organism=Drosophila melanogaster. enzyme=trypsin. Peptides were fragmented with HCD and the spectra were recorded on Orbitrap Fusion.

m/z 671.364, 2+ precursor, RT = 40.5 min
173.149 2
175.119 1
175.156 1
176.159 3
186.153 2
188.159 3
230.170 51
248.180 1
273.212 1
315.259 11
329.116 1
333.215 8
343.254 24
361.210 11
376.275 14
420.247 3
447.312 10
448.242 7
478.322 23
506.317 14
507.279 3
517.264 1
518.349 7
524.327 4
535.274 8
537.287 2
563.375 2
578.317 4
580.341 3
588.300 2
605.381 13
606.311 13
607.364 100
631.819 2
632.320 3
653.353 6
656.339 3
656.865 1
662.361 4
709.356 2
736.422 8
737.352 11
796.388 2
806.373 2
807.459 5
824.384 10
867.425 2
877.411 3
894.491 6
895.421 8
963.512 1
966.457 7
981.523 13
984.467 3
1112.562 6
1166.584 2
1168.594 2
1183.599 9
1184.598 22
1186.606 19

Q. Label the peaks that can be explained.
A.
376.275,y1
447.312,y2
518.349,y3
605.381,y4
736.422,y5
807.459,y6
894.491,y7
981.523,y8
361.210,b1
448.242,b2
535.274,b3
606.311,b4
737.352,b5
824.384,b6
895.421,b7
966.457,b8
963.512,y8-H2O
517.264,b3-H2O
588.300,b4-H2O
806.373,b6-H2O
877.411,b7-H2O
333.215,a1
420.247,a2
507.279,a3
578.317,a4
709.356,a5
796.388,a6
867.425,a7
662.361,p-H2O^2
230.170,cleaved tag

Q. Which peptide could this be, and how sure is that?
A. (tmt)-MSSAMSAAK(tmt)
Confidence: 0.99